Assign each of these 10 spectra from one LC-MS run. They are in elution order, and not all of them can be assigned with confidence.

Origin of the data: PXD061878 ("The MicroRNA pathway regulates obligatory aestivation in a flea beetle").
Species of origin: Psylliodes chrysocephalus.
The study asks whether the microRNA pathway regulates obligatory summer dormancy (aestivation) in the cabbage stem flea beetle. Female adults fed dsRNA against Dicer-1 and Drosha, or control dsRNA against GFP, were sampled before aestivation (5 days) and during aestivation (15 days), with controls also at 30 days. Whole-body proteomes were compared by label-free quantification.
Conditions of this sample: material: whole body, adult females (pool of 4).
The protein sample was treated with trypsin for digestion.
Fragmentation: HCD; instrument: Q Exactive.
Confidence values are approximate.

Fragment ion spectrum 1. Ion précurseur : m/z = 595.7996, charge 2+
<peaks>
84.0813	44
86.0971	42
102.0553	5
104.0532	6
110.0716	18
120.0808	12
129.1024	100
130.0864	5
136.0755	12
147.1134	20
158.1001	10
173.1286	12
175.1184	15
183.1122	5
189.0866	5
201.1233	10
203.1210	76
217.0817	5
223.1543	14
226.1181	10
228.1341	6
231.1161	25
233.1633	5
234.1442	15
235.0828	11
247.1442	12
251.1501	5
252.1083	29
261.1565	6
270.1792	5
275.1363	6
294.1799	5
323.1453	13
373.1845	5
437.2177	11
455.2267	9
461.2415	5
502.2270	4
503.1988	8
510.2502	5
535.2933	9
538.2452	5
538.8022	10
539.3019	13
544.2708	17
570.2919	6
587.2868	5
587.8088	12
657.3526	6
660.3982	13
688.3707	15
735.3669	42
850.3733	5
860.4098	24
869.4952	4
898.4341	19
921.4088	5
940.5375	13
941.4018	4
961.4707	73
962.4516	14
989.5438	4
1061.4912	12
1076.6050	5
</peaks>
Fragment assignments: {"147.1134": "y1", "234.1442": "y2", "510.2502": "y4", "735.3669": "y6", "898.4341": "y7", "1061.4912": "y8", "455.2267": "b3", "129.1024": "y1-H2O", "130.0864": "y1-NH3", "275.1363": "b2-NH3", "437.2177": "b3-H2O", "84.0813": "Imm-K-NH3", "102.0553": "Imm-E", "120.0808": "Imm-F", "136.0755": "Imm-Y"}
Peptide candidates:
- KYYPQFESK selected as M+1 (confident, 99%)

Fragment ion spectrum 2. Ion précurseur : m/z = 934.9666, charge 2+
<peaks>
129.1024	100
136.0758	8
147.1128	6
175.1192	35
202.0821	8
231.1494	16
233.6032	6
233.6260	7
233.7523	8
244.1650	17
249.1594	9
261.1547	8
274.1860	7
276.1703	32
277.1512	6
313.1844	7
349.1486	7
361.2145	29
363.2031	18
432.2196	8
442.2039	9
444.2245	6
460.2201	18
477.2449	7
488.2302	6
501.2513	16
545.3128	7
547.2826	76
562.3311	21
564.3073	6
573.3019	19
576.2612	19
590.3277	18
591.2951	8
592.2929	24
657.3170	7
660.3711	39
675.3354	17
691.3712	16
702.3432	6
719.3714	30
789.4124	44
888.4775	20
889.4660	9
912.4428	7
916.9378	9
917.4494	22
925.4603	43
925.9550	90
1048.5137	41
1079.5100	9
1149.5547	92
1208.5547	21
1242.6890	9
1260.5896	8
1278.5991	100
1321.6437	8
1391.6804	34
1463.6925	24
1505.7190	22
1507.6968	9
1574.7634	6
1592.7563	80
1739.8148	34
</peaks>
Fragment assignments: {"175.1192": "y1", "274.1860": "y2", "361.2145": "y3", "547.2826": "y5", "660.3711": "y6", "789.4124": "y7", "888.4775": "y8", "1048.5137": "y9", "1149.5547": "y10", "1278.5991": "y11", "1391.6804": "y12", "1505.7190": "y13", "1592.7563": "y14", "1739.8148": "y15", "276.1703": "b2", "363.2031": "b3", "477.2449": "b4", "590.3277": "b5", "719.3714": "b6", "1079.5100": "b9", "1208.5547": "b10", "1321.6437": "b11", "1507.6968": "b13", "1260.5896": "y11-H2O", "1574.7634": "y14-H2O", "460.2201": "b4-NH3", "573.3019": "b5-NH3", "702.3432": "b6-NH3", "562.3311": "a5", "691.3712": "a6", "925.4603": "parent-H2O^2+", "925.9550": "parent-NH3^2+", "202.0821": "int. SN", "349.1486": "int. FSN"}
Peptide candidates:
- KFSNLETC[Carbamidomethyl]VEIGESVR selected as M+1 (confident, 99%)

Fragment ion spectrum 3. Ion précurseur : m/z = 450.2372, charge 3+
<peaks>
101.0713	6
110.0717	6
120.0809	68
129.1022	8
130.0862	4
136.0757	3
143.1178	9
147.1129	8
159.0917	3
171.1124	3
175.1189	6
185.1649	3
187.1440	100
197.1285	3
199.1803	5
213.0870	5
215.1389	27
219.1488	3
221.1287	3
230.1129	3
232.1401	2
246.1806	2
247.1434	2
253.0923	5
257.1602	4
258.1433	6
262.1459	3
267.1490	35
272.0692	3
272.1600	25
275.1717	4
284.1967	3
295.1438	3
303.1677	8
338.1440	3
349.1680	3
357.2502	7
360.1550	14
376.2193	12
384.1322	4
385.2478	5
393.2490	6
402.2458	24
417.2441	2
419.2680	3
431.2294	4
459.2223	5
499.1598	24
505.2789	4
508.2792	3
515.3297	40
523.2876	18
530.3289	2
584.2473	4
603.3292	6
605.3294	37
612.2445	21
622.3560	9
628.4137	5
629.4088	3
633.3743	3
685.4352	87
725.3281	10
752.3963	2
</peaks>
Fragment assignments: {"147.1129": "y1", "275.1717": "y2", "376.2193": "y3", "523.2876": "y4", "262.1459": "y4^2+", "622.3560": "y5", "384.1322": "b3", "499.1598": "b4", "612.2445": "b5", "725.3281": "b6", "129.1022": "y1-H2O", "130.0862": "y1-NH3", "257.1602": "y2-H2O", "258.1433": "y2-NH3", "505.2789": "y4-H2O", "605.3294": "y5-NH3", "303.1677": "y5-NH3^2+", "584.2473": "a5", "101.0713": "Imm-Q", "110.0717": "Imm-H", "120.0809": "Imm-F"}
Peptide candidates:
- DMHDILVFTQK selected as M+2 (fairly confident, 90%)

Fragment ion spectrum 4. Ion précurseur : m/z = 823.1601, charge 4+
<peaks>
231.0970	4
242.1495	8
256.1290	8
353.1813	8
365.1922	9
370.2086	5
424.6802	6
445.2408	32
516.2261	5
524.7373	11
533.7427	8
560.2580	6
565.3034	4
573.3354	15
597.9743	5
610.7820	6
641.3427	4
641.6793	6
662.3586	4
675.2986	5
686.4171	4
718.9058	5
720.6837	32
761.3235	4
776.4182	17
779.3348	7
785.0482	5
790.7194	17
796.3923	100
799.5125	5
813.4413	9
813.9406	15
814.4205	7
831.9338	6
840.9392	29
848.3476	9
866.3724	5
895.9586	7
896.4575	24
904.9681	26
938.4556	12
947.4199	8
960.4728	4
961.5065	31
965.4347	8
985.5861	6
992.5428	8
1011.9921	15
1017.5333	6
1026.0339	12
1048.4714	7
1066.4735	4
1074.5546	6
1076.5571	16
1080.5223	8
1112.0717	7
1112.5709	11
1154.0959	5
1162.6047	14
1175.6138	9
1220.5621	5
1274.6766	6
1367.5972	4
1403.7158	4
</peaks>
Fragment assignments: {"445.2408": "y5", "573.3354": "y6", "686.4171": "y7", "799.5125": "y8", "985.5861": "y9", "662.3586": "y12^2+", "718.9058": "y13^2+", "776.4182": "y14^2+", "840.9392": "y15^2+", "904.9681": "y16^2+", "961.5065": "y17^2+", "641.3427": "y17^3+", "1026.0339": "y18^2+", "1076.5571": "y19^2+", "1112.0717": "y20^2+", "1162.6047": "y21^2+", "779.3348": "b8", "866.3724": "b9", "965.4347": "b10", "1066.4735": "b11", "1367.5972": "b14", "831.9338": "y15-H2O^2+", "895.9586": "y16-H2O^2+", "896.4575": "y16-NH3^2+", "1017.5333": "y18-NH3^2+", "1154.0959": "y21-NH3^2+", "1403.7158": "y26-NH3^2+", "761.3235": "b8-H2O", "848.3476": "b9-H2O", "947.4199": "b10-H2O", "1048.4714": "b11-H2O", "1220.5621": "b13-H2O", "231.0970": "int. TE", "242.1495": "int. LQ", "370.2086": "int. KPGS", "641.6793": "y17^3+ isotope", "1112.5709": "y20^2+ isotope"}
Peptide candidates:
- YGTGSGQQSVTATELQEDINSHWLIKPGSGK selected as M+1 (confident, 99%)

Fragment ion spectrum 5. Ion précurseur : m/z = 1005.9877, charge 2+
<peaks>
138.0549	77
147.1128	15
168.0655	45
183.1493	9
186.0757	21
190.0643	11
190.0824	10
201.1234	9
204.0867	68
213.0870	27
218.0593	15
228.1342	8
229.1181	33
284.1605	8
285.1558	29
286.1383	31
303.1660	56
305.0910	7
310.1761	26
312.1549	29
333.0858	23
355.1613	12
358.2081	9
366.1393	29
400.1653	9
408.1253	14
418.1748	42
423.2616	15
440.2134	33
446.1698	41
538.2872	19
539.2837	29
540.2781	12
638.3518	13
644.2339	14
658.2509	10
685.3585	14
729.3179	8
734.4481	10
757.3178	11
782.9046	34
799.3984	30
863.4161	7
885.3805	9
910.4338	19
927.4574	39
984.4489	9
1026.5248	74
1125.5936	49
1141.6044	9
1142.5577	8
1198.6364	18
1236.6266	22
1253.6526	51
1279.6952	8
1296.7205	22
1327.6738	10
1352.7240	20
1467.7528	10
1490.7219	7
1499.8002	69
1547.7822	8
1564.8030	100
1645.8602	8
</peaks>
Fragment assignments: {"147.1128": "y1", "310.1761": "y2", "423.2616": "y3", "538.2872": "y4", "685.3585": "y5", "799.3984": "y6", "927.4574": "y7", "1026.5248": "y8", "1125.5936": "y9", "1253.6526": "y10", "1352.7240": "y11", "1467.7528": "y12", "1564.8030": "y13", "782.9046": "y13^2+", "229.1181": "b2", "286.1383": "b3", "446.1698": "b4", "658.2509": "b6", "757.3178": "b7", "885.3805": "b8", "984.4489": "b9", "910.4338": "y7-NH3", "1236.6266": "y10-NH3", "1547.7822": "y13-NH3", "201.1234": "a2", "418.1748": "a4", "190.0643": "int. GC[Carbamidomethyl]-CO", "213.0870": "int. PD", "218.0593": "int. GC[Carbamidomethyl]", "228.1342": "int. VQ", "312.1549": "int. PDV", "333.0858": "int. DGC[Carbamidomethyl]", "440.2134": "int. PDVQ", "539.2837": "int. PDVQV", "638.3518": "int. PDVQVV"}
Peptide candidates:
- IDGC[Carbamidomethyl]PDVQVVQNFDLYK selected as M+1 (confident, 99%)

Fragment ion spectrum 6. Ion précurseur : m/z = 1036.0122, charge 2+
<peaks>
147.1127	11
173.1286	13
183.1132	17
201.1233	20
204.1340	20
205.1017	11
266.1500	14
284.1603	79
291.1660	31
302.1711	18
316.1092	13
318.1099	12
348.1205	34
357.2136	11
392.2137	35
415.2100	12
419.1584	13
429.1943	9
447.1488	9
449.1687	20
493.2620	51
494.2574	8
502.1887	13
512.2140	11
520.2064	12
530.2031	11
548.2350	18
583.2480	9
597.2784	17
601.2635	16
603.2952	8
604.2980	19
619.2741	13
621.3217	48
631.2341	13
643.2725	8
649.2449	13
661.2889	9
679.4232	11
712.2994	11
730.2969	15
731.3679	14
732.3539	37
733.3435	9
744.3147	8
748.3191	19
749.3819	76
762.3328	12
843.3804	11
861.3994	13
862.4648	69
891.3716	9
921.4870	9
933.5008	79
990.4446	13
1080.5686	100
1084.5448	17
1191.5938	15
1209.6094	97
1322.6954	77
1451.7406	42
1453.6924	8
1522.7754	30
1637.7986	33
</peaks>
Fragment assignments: {"147.1127": "y1", "204.1340": "y2", "291.1660": "y3", "392.2137": "y4", "493.2620": "y5", "621.3217": "y6", "749.3819": "y7", "862.4648": "y8", "933.5008": "y9", "1080.5686": "y10", "1209.6094": "y11", "1322.6954": "y12", "1451.7406": "y13", "1522.7754": "y14", "1637.7986": "y15", "201.1233": "b2", "302.1711": "b3", "548.2350": "b5", "619.2741": "b6", "748.3191": "b7", "861.3994": "b8", "990.4446": "b9", "604.2980": "y6-NH3", "731.3679": "y7-H2O", "732.3539": "y7-NH3", "1191.5938": "y11-H2O", "183.1132": "b2-H2O", "284.1603": "b3-H2O", "601.2635": "b6-H2O", "173.1286": "a2", "318.1099": "int. MDA", "348.1205": "int. TMD", "419.1584": "int. TMDA", "449.1687": "int. TTMD"}
Peptide candidates:
- VTTMDAELEFAIQQTTSGK selected as M+1 (confident, 99%)

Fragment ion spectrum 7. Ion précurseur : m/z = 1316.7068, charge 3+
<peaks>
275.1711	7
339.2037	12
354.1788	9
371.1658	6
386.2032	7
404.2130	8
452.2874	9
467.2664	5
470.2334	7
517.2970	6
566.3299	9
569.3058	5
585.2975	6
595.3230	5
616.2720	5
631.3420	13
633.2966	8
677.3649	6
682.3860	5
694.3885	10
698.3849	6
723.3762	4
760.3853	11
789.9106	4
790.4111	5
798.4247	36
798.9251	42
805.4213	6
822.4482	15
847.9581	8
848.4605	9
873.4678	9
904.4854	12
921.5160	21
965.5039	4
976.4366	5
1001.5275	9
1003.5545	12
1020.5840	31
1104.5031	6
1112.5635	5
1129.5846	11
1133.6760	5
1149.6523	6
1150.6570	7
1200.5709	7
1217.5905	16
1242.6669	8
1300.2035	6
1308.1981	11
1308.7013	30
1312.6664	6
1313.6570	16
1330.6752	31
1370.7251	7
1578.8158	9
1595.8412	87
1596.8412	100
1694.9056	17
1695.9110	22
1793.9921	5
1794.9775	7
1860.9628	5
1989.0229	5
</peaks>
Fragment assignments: {"275.1711": "y2", "404.2130": "y3", "517.2970": "y4", "631.3420": "y5", "760.3853": "y6", "873.4678": "y7", "1001.5275": "y8", "1129.5846": "y9", "1242.6669": "y10", "1370.7251": "y11", "1595.8412": "y13", "798.4247": "y13^2+", "1694.9056": "y14", "847.9581": "y14^2+", "1793.9921": "y15", "1308.1981": "y22^2+", "371.1658": "b4", "633.2966": "b6", "976.4366": "b9", "1104.5031": "b10", "1217.5905": "b11", "1330.6752": "b12", "386.2032": "y3-H2O", "1112.5635": "y9-NH3", "1578.8158": "y13-NH3", "789.9106": "y13-NH3^2+", "616.2720": "b6-NH3", "1200.5709": "b11-NH3", "1312.6664": "b12-H2O", "1313.6570": "b12-NH3", "339.2037": "int. IPQ", "354.1788": "int. PQQ", "452.2874": "int. QIIP", "470.2334": "int. NQQV", "566.3299": "int. PQILN", "595.3230": "int. PQQLQ", "694.3885": "int. PQILNQ", "723.3762": "int. PQQLQQ", "790.4111": "y13-NH3^2+ isotope", "798.9251": "y13^2+ isotope", "848.4605": "y14^2+ isotope", "1308.7013": "y22^2+ isotope", "1596.8412": "y13 isotope", "1695.9110": "y14 isotope"}
Peptide candidates:
- GQQGYVSQQQIIPQILNQQVVPQQLQQLENLEQK selected as M+3 (leaning, 65%)
- GQQGYVSQQQIIPQILN[Deamidated]QQVVPQQLQQLENLEQK selected as M+2 (doubtful, 20%)

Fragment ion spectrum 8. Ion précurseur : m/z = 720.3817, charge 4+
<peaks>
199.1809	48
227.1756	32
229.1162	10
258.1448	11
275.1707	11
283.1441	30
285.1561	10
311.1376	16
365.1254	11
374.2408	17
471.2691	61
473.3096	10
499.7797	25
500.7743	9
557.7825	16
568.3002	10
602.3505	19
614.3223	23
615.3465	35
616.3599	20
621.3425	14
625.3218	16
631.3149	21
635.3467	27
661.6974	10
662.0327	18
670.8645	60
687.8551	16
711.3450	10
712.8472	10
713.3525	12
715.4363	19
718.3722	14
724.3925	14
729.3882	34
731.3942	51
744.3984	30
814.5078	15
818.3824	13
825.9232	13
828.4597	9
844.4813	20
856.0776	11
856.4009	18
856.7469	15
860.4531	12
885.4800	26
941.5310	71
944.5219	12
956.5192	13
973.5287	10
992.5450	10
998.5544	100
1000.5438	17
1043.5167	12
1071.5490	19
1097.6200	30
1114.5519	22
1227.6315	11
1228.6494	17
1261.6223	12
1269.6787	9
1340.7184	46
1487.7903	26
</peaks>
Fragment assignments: {"275.1707": "y2", "374.2408": "y3", "473.3096": "y4", "602.3505": "y5", "731.3942": "y6", "844.4813": "y7", "941.5310": "y8", "471.2691": "y8^2+", "998.5544": "y9", "499.7797": "y9^2+", "1097.6200": "y10", "227.1756": "b2", "944.5219": "b9", "1269.6787": "b12", "635.3467": "b12^2+", "1340.7184": "b13", "670.8645": "b13^2+", "1487.7903": "b14", "744.3984": "b14^2+", "825.9232": "b15^2+", "258.1448": "y2-NH3", "687.8551": "y12-NH3^2+", "199.1809": "a2", "229.1162": "int. EV", "283.1441": "int. FY-CO", "311.1376": "int. FY", "568.3002": "int. PIEEV"}
Peptide candidates:
- ILAGELD[Dehydrated]HLPEVAFYMVGPIEEVVQK (leaning, 70%)
- ILAGE[Dehydrated]LDHLPEVAFYMVGPIEEVVQK (doubtful, 15%)

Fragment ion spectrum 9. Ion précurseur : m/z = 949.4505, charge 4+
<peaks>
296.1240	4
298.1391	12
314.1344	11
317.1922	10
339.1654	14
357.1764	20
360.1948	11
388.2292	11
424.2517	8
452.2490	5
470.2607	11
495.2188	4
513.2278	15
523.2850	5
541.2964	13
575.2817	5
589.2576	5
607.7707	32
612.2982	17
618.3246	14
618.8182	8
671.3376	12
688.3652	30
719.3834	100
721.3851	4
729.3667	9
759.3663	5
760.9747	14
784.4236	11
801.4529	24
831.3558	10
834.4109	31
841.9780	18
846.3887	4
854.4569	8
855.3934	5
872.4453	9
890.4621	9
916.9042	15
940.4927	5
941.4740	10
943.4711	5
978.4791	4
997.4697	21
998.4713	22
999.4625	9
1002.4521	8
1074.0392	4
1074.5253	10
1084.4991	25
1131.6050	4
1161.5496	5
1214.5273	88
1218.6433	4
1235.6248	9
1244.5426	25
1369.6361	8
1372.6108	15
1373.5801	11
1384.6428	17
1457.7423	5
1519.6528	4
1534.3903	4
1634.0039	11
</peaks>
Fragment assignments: {"317.1922": "y3", "388.2292": "y4", "719.3834": "y7", "360.1948": "y7^2+", "834.4109": "y8", "997.4697": "y9", "1084.4991": "y10", "1244.5426": "y11", "1519.6528": "y13", "916.9042": "y16^2+", "357.1764": "b3", "470.2607": "b4", "541.2964": "b5", "688.3652": "b6", "801.4529": "b7", "339.1654": "b3-H2O", "452.2490": "b4-H2O", "523.2850": "b5-H2O", "671.3376": "b6-NH3", "784.4236": "b7-NH3", "296.1240": "int. PDT-H2O", "298.1391": "int. PAE", "314.1344": "int. PDT", "513.2278": "int. PAESQ", "589.2576": "int. PDTFQ", "612.2982": "int. PAESQV", "998.4713": "y9 isotope"}
Peptide candidates:
- EINIAFIPAESQVFSLDSPDTFQC[Carbamidomethyl]SYDPSFAAAR selected as M+1 (fairly confident, 90%)

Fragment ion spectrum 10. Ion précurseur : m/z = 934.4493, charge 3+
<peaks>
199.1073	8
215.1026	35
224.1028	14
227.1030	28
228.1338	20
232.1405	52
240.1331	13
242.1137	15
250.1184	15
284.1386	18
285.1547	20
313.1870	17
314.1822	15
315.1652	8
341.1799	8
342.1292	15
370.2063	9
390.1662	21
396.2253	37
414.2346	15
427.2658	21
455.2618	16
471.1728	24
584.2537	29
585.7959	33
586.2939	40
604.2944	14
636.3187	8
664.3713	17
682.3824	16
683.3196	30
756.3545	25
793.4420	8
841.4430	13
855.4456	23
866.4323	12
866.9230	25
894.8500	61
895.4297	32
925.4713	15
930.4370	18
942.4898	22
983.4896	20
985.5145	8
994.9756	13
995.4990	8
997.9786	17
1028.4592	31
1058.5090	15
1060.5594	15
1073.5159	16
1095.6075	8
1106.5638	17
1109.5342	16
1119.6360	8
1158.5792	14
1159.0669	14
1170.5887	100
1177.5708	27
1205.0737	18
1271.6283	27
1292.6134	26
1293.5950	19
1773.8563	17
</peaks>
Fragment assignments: {"841.4430": "y6", "942.4898": "y7", "1170.5887": "y9", "585.7959": "y9^2+", "1271.6283": "y10", "636.3187": "y10^2+", "1773.8563": "y14", "215.1026": "b2", "1028.4592": "b9", "925.4713": "y7-NH3", "342.1292": "int. PDE", "390.1662": "int. PEY", "471.1728": "int. PDEE", "584.2537": "int. PDEEI", "604.2944": "int. PEYLT", "683.3196": "int. PDEEIV", "586.2939": "y9^2+ isotope"}
Peptide candidates:
- DVMPDEEIVPEYLTPMTFQE[Methyl]YLK (doubtful, 35%)